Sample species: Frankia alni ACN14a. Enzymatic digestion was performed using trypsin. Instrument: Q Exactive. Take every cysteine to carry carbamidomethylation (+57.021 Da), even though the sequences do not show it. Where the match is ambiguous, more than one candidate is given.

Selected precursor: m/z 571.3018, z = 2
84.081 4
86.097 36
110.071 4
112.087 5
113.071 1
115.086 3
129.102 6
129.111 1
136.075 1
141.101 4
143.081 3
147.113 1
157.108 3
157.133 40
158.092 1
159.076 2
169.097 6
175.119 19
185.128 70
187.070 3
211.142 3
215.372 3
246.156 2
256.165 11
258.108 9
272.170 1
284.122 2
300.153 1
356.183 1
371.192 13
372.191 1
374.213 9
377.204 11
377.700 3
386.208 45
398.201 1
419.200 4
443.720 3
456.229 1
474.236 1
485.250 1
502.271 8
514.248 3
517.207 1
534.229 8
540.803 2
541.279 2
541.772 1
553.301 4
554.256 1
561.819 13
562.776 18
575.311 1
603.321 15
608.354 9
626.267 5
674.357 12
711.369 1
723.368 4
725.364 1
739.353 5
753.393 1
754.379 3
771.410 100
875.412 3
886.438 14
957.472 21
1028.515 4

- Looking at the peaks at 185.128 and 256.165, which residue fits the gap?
  Taking the difference yields 71.037, in agreement with alanine (A), residue mass 71.037.

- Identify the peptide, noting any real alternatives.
  LAADPATQGAAR (99%)

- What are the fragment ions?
  771.410 y8, 185.128 b2, 386.208 y8++, 157.133 a2, 86.097 immonium L/I, 957.472 y10, 175.119 y1, 603.321 y6, 886.438 y9, 371.192 b4, 674.357 y7, 256.165 b3, 377.204 y8-H2O++, 258.108 int. AAD, 374.213 y4, 502.271 y5, 169.097 int. PA, 112.087 immonium R-NH3, 1028.515 y11, 141.101 int. PA-CO, 115.086 int. AA-CO, 443.720 y9++, 143.081 int. AA, 754.379 y8-NH3, 187.070 int. AD, 157.108 y1-H2O, 159.076 int. AD-CO, 284.122 int. ADP, 246.156 y2, 753.393 y8-H2O, 158.092 y1-NH3, 398.201 int. PATQ, 485.250 y5-NH3

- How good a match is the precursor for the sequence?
  The computed m/z is 571.3016; the error is therefore +0.3 ppm.